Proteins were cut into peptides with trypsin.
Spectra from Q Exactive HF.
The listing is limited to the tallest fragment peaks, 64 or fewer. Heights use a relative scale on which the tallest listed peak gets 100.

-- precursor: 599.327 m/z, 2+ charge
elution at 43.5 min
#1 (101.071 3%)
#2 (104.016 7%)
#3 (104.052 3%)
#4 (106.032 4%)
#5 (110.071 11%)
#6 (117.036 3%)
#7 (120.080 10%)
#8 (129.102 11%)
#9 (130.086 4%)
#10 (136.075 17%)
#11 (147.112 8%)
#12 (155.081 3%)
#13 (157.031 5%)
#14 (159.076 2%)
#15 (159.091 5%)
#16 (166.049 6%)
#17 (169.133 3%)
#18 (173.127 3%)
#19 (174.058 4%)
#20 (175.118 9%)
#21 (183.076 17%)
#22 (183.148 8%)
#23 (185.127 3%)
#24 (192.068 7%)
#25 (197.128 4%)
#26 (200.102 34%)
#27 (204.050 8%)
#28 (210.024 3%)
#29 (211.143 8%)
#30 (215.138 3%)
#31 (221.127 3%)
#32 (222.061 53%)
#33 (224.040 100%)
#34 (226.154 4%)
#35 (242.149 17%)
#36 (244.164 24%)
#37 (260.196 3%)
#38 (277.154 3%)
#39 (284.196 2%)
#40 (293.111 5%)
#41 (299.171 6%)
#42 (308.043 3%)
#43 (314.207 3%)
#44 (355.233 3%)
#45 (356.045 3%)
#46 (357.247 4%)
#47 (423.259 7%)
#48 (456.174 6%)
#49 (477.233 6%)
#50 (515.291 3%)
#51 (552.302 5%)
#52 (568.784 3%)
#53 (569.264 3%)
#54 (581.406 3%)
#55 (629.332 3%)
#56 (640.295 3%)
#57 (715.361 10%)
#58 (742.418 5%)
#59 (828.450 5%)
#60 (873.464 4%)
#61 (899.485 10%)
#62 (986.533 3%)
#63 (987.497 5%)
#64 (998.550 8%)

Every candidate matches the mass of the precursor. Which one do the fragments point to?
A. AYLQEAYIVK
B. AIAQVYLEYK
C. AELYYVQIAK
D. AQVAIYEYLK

Which one? D, AQVAIYEYLK. b and y ions matched in the spectrum: 1 for A, 4 for B, 3 for C and 10 for D.

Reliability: 0.99
Annotation: y1 147.112; y2 260.196; y3 423.259; y4 552.302; y5 715.361; y6 828.450; y7 899.485; y8 998.550; b2 200.102; b3 299.171; y1-H2O 129.102; y1-NH3 130.086; b2-NH3 183.076; b6-NH3 629.332; VAI internal 284.196; YEY internal 456.174; AIYE internal 477.233; imm. Q 101.071; imm. Y 136.075